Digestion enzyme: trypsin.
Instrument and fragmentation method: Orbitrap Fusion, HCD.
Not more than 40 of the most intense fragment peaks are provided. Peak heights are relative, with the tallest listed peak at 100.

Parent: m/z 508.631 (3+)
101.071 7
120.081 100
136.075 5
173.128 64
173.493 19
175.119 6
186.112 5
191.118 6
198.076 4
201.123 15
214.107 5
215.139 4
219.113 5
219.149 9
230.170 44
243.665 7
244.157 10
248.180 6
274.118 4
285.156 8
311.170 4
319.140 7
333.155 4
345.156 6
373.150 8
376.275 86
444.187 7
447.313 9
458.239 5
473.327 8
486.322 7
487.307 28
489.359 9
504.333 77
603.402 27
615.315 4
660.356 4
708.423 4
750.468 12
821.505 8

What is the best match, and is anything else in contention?
TVLGNFAAFVQK(tmt) (very strong)

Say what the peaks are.
ion	m/z
imm F	120.081
y1	376.275
y2	504.333
a2	173.128
intact tag	230.170
y2-17	487.307
y3	603.402
b2	201.123
y4	750.468
y2-17(2+)	244.157
internal-LGN	285.156
y5	821.505
imm Q	101.071
internal-GNF	319.140
y2-18	486.322
internal-FA-28	191.118
internal-FA	219.113
internal-NFA	333.155
b6-17	615.315

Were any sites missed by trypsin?
Missed cleavages: none.